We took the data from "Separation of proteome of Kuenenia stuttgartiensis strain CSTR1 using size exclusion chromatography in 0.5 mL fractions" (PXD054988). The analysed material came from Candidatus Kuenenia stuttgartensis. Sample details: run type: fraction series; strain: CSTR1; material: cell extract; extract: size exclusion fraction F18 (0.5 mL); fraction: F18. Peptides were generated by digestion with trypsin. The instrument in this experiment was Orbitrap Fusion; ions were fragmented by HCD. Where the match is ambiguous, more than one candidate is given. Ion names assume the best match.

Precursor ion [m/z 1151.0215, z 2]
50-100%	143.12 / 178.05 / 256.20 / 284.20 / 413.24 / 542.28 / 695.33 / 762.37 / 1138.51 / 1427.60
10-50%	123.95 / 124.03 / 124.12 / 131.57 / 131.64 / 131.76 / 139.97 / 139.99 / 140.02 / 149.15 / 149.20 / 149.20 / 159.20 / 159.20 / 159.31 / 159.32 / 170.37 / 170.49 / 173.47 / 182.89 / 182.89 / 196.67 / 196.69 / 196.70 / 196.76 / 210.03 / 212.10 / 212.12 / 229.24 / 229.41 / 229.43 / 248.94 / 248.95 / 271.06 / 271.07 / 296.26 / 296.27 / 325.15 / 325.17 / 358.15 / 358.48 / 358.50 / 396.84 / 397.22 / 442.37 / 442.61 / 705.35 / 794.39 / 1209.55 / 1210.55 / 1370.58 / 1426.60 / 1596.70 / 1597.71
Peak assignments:
y6	695.33
y7 +V	794.39
y10 +PC(cam)S	1138.51
y11 +A	1209.55
y13 +GC(cam)	1426.60
y15 +GI	1596.70
b2 +(cam)-IL	284.20
b3 +E	413.24
b4 +E	542.28
b5 +Y	705.35
b6 +G	762.37
a1	143.12
a2	256.20
y11 M+1	1210.55
Call: (cam)-ILEEYGIGC(cam)APC(cam)SVGSC(cam)LMK
ID confidence: 0.75